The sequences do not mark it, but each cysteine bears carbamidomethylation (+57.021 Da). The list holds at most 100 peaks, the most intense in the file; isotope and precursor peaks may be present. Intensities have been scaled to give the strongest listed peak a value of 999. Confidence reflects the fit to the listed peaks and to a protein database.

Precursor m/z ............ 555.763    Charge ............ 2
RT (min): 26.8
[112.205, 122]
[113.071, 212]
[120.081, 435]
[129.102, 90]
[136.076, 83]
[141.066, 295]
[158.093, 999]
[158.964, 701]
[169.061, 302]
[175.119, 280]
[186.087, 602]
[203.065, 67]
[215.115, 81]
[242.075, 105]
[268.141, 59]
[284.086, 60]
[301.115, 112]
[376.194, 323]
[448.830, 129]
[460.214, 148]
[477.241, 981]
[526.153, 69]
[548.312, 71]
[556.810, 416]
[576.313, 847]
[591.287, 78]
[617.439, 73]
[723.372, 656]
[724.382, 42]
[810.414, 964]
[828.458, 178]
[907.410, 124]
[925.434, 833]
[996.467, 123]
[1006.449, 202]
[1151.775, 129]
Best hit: NADSFVTGSGR
Confidence: high
Next best: none
Share of listed intensity explained: 72% | Bond coverage: 8 of 10 | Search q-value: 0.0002 | Order taken from the database: G8-G10
Fragment ions:
m/z 120.081: F immonium
m/z 158.093: a2+
m/z 169.061: b2-NH3+
m/z 175.119: y1+
m/z 186.087: b2+
m/z 203.065: internal-DS
m/z 215.115: y2-NH3+
m/z 284.086: b3-NH3+
m/z 301.115: b3+
m/z 376.194: y4+
m/z 460.214: y5-NH3+
m/z 477.241: y5+
m/z 576.313: y6+
m/z 723.372: y7+
m/z 810.414: y8+
m/z 907.410: y9-H2O+
m/z 925.434: y9+
m/z 996.467: y10+

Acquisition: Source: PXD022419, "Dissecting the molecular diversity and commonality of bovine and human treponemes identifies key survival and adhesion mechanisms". Recorded for this sample: organism: Treponema pedis; material: cell pellet. The digesting enzyme was trypsin. Acquisition instrument: Q Exactive.